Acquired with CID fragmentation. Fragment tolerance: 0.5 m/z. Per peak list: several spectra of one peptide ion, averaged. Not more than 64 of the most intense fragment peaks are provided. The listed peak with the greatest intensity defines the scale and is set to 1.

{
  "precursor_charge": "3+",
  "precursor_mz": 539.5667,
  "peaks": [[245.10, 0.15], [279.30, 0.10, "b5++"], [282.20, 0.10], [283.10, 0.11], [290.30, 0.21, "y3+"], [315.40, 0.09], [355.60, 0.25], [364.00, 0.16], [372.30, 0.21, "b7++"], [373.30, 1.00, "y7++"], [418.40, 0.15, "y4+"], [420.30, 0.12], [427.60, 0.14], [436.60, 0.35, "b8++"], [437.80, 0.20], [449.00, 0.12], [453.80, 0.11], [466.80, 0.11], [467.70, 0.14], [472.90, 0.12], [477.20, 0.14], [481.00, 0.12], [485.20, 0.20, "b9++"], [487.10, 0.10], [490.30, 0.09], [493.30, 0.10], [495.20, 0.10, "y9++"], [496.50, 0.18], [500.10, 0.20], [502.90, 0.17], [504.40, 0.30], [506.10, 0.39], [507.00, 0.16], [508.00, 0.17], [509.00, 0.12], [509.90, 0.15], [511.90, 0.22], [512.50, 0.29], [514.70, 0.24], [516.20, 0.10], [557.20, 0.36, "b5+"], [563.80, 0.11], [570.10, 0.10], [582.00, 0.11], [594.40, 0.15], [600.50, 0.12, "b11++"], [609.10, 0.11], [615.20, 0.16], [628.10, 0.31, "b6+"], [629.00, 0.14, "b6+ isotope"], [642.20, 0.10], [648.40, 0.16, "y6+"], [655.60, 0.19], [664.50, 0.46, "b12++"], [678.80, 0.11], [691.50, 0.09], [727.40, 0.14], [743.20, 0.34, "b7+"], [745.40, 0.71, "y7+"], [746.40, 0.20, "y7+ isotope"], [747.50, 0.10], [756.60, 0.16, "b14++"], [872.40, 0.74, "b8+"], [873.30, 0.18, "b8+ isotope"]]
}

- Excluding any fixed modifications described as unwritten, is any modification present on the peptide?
  Yes, the following: oxidation on M5.

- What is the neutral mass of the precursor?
  From (m/z − 1.00728) × 3 we get 1615.678 Da.

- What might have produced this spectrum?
  HTGNM[Oxidation]ADEPETKPSS
Match confidence: secure, 99%
Could also be: none

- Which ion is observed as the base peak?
  For m/z 373.30, the assignment is y7++: the last 7 residues (PETKPSS), charge 2+.

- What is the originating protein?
  Glutathione-regulated potassium-efflux system protein KefC (kefC, P03819), residues 606 to 620.

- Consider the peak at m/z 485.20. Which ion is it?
  m/z 485.20 is due to b9++, that is, the first 9 residues (HTGNMADEP), charge 2+.